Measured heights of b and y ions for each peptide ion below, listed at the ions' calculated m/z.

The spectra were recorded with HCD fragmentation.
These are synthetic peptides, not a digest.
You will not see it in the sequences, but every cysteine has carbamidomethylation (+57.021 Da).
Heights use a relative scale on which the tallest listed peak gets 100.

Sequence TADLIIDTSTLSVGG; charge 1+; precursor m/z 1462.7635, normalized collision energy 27
- 288.119 13 b3
- 401.203 31 b4
- 514.287 86 b5
- 627.371 59 b6
- 721.373 4 y8
- 742.398 42 b7
- 843.446 100 b8
- 930.478 32 b9
- 1031.526 35 b10
- 1144.610 28 b11
- 1231.642 17 b12

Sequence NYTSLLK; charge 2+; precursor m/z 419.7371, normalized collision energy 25
- 147.113 20 y1
- 260.197 17 y2
- 278.114 14 b2
- 281.184 2 y5²⁺
- 362.716 6 y6²⁺
- 373.281 6 y3
- 379.161 2 b3
- 460.313 34 y4
- 561.361 100 y5
- 579.277 1 b5
- 692.361 1 b6
- 724.424 19 y6

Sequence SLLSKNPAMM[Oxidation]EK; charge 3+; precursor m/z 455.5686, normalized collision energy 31
- 147.113 9 y1
- 201.123 52 b2
- 212.099 2 y3²⁺
- 276.155 8 y2
- 361.664 18 y6²⁺
- 423.191 13 y3
- 482.733 17 y8²⁺
- 526.249 18 y9²⁺
- 529.334 2 b5
- 554.231 37 y4
- 582.791 23 y10²⁺
- 625.268 14 y5
- 643.377 20 b6
- 722.321 100 y6
- 836.364 37 y7
- 964.459 3 y8
- 1051.491 5 y9

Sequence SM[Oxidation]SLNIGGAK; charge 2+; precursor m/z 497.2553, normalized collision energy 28
- 147.113 3 y1
- 218.150 2 y2
- 235.075 36 b2
- 275.171 4 y3
- 322.107 7 b3
- 332.193 14 y4
- 380.222 1 y8²⁺
- 435.191 1 b4
- 445.277 6 y5
- 453.739 8 y9²⁺
- 549.234 1 b5
- 559.320 19 y6
- 662.318 1 b6
- 672.404 14 y7
- 719.339 1 b7
- 759.436 100 y8
- 847.398 1 b9
- 906.471 1 y9

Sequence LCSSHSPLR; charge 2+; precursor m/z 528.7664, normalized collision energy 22
- 175.119 22 y1
- 274.122 57 b2
- 348.693 3 y6²⁺
- 361.154 9 b3
- 385.256 24 y3
- 392.209 24 y7²⁺
- 448.186 5 b4
- 472.224 66 y8²⁺
- 472.288 33 y4
- 585.245 18 b5
- 609.347 20 y5
- 672.277 17 b6
- 696.379 23 y6
- 783.411 100 y7
- 882.414 15 b8
- 943.441 5 y8